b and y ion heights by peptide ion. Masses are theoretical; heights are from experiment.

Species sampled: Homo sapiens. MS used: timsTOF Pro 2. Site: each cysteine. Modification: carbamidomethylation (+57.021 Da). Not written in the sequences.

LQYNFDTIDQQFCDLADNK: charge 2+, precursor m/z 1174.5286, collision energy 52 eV
666.325 | 999 = b5
376.183 | 733 = y3
1238.547 | 654 = y10
675.331 | 581 = y6
447.220 | 557 = y4
882.399 | 515 = b7
1110.488 | 509 = y9
1238.569 | 509 = b10
835.361 | 460 = y7
781.352 | 448 = b6
560.304 | 406 = y5
1110.510 | 363 = b9
982.430 | 303 = y8
1567.706 | 285 = y13
1353.574 | 182 = y11

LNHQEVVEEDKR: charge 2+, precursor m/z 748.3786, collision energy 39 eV
303.214 | 999 = y2
418.241 | 991 = y3
365.193 | 922 = b3
676.326 | 922 = y5
721.363 | 622 = b6
775.394 | 584 = y6
1003.505 | 492 = y8
874.463 | 469 = y7
820.431 | 400 = b7
1193.543 | 377 = b10
949.474 | 369 = b8
622.294 | 361 = b5
1131.564 | 361 = y9
493.252 | 323 = b4
547.283 | 284 = y4

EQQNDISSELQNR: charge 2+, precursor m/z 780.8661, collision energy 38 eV
530.305 | 999 = y4
833.411 | 981 = y7
946.495 | 603 = y8
659.347 | 500 = y5
417.220 | 427 = y3
258.108 | 347 = b2
386.167 | 326 = b3
1061.522 | 288 = y9
500.210 | 267 = b4
1175.565 | 260 = y10
615.237 | 229 = b5
746.379 | 180 = y6
1303.624 | 97 = y11
728.321 | 31 = b6

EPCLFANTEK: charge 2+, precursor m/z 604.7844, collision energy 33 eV
718.323 | 999 = b6
377.203 | 816 = y3
822.436 | 816 = y7
709.352 | 699 = y6
562.283 | 588 = y5
491.246 | 457 = y4
982.466 | 248 = y8

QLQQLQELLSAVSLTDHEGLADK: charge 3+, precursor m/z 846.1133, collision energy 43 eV
721.860 | 999 = y14^2+
498.267 | 791 = b4
370.208 | 668 = b3
985.458 | 663 = y9
549.775 | 648 = y10^2+
242.150 | 638 = b2
632.325 | 618 = y6
778.402 | 579 = y15^2+
503.282 | 564 = y5
834.944 | 559 = y16^2+
678.344 | 544 = y13^2+
1084.066 | 490 = y20^2+
642.825 | 475 = y12^2+
769.384 | 415 = y7
1098.543 | 406 = y10
1284.643 | 391 = y12
884.411 | 381 = y8
963.494 | 381 = y18^2+
1185.575 | 381 = y11
611.351 | 366 = b5
899.465 | 361 = y17^2+
1442.712 | 282 = y14
739.410 | 237 = b6
981.536 | 232 = b8
868.452 | 198 = b7

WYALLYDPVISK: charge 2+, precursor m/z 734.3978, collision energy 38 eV
421.187 | 999 = b3
647.355 | 723 = b5
658.377 | 557 = y6
1047.609 | 426 = y9
934.524 | 386 = y8
1118.646 | 341 = y10
350.150 | 292 = b2
543.350 | 264 = y5
1281.709 | 260 = y11
821.440 | 256 = y7

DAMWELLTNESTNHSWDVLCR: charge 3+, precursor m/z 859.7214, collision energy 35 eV
687.815 | 999 = y11^2+
809.357 | 993 = y13^2+
859.402 | 986 = b7
916.423 | 934 = y15^2+
633.234 | 908 = b5
662.329 | 797 = y5
972.965 | 764 = y16^2+
859.881 | 744 = y14^2+
1130.526 | 744 = y18^2+
752.336 | 705 = y12^2+
746.318 | 640 = b6
547.302 | 588 = y4
504.191 | 503 = b4
1037.487 | 366 = y17^2+
318.112 | 340 = b3